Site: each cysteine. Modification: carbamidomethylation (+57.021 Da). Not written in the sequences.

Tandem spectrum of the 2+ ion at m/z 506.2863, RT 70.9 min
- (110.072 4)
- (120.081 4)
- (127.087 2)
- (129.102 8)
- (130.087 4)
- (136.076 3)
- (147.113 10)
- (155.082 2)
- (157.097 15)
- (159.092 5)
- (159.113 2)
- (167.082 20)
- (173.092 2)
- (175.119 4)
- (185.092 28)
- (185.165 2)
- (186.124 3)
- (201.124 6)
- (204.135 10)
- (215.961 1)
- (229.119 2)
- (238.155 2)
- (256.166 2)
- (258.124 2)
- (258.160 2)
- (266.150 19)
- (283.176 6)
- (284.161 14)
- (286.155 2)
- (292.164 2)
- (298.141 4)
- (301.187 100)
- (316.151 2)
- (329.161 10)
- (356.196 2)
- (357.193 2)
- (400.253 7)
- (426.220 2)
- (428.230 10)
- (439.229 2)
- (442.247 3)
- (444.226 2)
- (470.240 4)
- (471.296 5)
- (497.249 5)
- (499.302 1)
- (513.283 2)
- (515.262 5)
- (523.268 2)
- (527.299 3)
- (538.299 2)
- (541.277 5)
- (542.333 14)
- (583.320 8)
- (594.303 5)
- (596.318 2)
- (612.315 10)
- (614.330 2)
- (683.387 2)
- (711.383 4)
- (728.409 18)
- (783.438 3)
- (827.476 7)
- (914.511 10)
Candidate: PSVWAAVPGK [secure, 99%]
PTMs: none
Formula: C48H74N12O12
Mass error: +3.1 ppm
Intensity explained: 83%
Backbone bonds with an ion: 9 of 9
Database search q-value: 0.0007
Protein: Profilin-1 (Pfn1, P62962)
Location: 29-38
Protein's organism: Mus musculus
Neutral mass: 1010.558 Da
Matched peaks: 127.087 is internal-PG-CO, 129.102 is y1-H2O, 130.087 is y1-NH3, 147.113 is y1, 155.082 is internal-PG, 157.097 is a2, 159.092 is Imm-W, 167.082 is b2-H2O, 185.092 is b2, 186.124 is y2-H2O, 204.135 is y2, 256.166 is a3, 258.124 is internal-WA, 258.160 is internal-VW-CO, 266.150 is b3-H2O, 283.176 is y3-H2O, 284.161 is b3, 286.155 is internal-VW, 301.187 is y3, 329.161 is internal-WAA, 356.196 is y7-NH3++, 357.193 is internal-VWA, 400.253 is y4, 428.230 is internal-VWAA, 442.247 is a4, 444.226 is internal-SVWA, 470.240 is b4, 471.296 is y5, 513.283 is a5, 523.268 is b5-H2O, 541.277 is b5, 542.333 is y6, 594.303 is b6-H2O, 612.315 is b6, 683.387 is a7, 711.383 is b7, 728.409 is y7, 827.476 is y8, 914.511 is y9

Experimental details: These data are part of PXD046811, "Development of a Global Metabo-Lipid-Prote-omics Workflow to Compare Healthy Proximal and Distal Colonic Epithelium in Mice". This one is from Mus musculus. Sample conditions: genotype: wild type; health: healthy. Peptides were produced with trypsin as the protease. MS instrument: Q Exactive HF-X | fragmentation: HCD.